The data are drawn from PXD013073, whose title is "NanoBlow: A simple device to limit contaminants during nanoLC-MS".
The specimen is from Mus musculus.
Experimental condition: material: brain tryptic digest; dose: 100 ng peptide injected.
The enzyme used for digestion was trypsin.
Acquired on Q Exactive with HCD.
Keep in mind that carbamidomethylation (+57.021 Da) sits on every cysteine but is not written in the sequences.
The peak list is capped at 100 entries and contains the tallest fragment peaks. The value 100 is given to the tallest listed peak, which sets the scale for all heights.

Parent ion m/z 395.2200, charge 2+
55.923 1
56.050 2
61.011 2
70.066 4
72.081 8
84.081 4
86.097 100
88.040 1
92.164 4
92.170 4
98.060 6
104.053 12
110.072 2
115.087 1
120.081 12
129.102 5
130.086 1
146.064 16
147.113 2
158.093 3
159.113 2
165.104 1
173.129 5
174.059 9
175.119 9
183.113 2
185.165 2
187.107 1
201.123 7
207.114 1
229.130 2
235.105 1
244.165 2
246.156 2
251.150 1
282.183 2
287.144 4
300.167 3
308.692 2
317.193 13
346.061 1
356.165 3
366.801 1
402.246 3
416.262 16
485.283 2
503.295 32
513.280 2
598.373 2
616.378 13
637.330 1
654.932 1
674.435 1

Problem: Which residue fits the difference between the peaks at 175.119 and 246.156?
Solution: With a residue mass of 71.037, alanine (A) matches the gap of 71.037.

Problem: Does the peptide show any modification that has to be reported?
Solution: Yes. Present: acetylation on the N-terminus.

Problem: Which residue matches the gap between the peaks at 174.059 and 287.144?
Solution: Measured gap 113.085 versus residue mass 113.084: a match to leucine or isoleucine (L/I).

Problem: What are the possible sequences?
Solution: [Acetyl]-MLSVAAR
Match probability: 0.99

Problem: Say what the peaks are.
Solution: 72.081 = immonium V | 86.097 = immonium L/I | 104.053 = immonium M | 146.064 = a1 | 158.093 = y1-NH3 | 159.113 = internal SV-CO | 173.129 = internal LS-CO | 174.059 = b1 | 175.119 = y1 | 183.113 = internal LS-H2O | 187.107 = internal SV | 201.123 = internal LS | 229.130 = y2-NH3 | 246.156 = y2 | 287.144 = b2 | 300.167 = y3-NH3 | 308.692 = y6++ | 317.193 = y3 | 356.165 = b3-H2O | 416.262 = y4 | 485.283 = y5-H2O | 503.295 = y5 | 598.373 = y6-H2O | 616.378 = y6

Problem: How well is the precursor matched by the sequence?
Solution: The calculated m/z equals 395.2180; accordingly, the error equals +5.0 ppm.